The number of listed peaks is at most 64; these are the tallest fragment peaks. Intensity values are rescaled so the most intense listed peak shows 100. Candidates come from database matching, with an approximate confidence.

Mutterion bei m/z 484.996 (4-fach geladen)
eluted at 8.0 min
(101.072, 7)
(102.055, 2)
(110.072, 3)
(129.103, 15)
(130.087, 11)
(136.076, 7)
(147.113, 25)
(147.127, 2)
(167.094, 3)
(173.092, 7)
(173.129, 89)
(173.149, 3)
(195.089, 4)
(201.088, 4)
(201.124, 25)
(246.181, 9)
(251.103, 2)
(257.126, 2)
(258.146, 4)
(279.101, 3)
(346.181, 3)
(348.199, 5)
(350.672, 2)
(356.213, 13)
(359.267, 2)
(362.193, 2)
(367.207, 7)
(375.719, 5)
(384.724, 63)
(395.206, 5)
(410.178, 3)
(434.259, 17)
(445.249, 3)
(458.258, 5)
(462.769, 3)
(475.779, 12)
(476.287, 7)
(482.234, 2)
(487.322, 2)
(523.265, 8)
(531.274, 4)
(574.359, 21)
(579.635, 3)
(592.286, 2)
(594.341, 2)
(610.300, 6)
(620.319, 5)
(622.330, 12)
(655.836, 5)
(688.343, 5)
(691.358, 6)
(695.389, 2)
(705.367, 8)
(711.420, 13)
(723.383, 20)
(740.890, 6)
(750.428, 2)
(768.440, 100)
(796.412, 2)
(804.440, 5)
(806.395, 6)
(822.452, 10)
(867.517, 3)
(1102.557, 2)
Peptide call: AEGAQAVAHGATGKGNDQVR
Confidence: good, 90%
Modifications: none
Formula: C78H129N29O29
Theoretical neutral mass: 1935.9511 Da
Cleavages seen: 8 of 19
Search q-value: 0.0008
Neutral mass: 1935.955 Da
Assignments:
ion	m/z
imm(Q)	101.072
imm(E)	102.055
imm(H)	110.072
a2	173.092
b2	201.088
b11^2	482.234
y18^3	579.635
y12^2	620.319
y13^2	655.836
y6	688.343
y14^2	705.367
y15^2	740.890
y16-NH3^2	796.412
y11	1102.557
Probably mixed in: TVGHSQLVK (2+), giving y1 147.113, b2 201.124, y2 246.181, b3 258.146, y3 359.267, b4 395.206, y5 574.359, b6 610.300, y6 711.420, b7 723.383, y7 768.440, b8 822.452

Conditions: Species in the dataset: Nitratidesulfovibrio vulgaris str. Hildenborough and Methanococcus maripaludis S2. Sample conditions: material: whole cells; medium: CCMA medium, anaerobic, 37 °C; time: stationary phase. Proteins were subjected to digestion with trypsin. Instrument used: Orbitrap Exploris 480. Fragmentation used: HCD.